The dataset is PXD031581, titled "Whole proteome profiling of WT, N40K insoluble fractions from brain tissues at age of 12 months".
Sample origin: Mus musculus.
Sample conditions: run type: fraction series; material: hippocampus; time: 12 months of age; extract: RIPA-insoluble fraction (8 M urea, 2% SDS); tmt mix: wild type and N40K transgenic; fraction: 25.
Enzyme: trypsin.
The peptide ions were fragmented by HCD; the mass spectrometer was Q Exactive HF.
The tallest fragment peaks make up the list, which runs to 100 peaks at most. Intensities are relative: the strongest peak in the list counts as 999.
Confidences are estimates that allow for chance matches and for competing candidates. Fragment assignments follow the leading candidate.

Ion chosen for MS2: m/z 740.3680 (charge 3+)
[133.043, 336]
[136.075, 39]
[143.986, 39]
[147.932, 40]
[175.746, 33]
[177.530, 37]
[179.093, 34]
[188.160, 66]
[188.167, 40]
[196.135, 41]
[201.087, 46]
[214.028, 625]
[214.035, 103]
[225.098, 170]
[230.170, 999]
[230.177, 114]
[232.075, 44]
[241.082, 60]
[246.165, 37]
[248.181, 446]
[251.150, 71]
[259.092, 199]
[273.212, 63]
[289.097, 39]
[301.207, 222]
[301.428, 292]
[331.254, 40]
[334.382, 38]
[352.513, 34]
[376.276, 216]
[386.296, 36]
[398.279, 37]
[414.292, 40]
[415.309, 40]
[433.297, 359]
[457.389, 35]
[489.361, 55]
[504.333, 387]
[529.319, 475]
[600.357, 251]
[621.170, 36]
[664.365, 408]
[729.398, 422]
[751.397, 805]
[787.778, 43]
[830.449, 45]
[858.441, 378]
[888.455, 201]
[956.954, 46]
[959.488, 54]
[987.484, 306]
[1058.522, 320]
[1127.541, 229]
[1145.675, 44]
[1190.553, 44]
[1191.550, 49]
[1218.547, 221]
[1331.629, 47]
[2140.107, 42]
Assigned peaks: y1 +K[TMT6plex] at 376.276; y2 +G at 433.297; y3 +A at 504.333; y4 +C[Carbamidomethyl] at 664.365; y5 +S at 751.397; y6 +H at 888.455; b1 +[TMT6plex]-A at 301.207; b2 +L at 414.292; b3 +D at 529.319; b4 +A at 600.357; b5 +E at 729.398; b6 +E at 858.441; b7 +E at 987.484; b8 +A at 1058.522; b9 +C[Carbamidomethyl] at 1218.547; b10 +L at 1331.629; a1 at 273.212; a2 at 386.296; a6 at 830.449; a7 at 959.488; a9 at 1190.553; int. AE at 201.087; int. HS at 225.098; int. AC[Carbamidomethyl] at 232.075; int. EE-H2O at 241.082; int. LH at 251.150; int. EE at 259.092; int. C[Carbamidomethyl]AG at 289.097; imm(C(cam)) at 133.043; whole tag at 230.170; a9 iso1 at 1191.550
Best match: [TMT6plex]-ALDAEEEAC[Carbamidomethyl]LHSC[Carbamidomethyl]AGK[TMT6plex]
Posterior probability: 99%
Close rivals: nothing close
Mods: a TMT 6/10/11-plex tag on the N-terminus, carbamidomethylation on C9, carbamidomethylation on C13 and a TMT 6/10/11-plex tag on K16 | Error: +2.6 ppm | Share of listed intensity explained: 73% | Backbone bonds with an ion: 15 of 15 | Measured neutral mass: 2218.082 Da | Order not fixed by the main ion series: none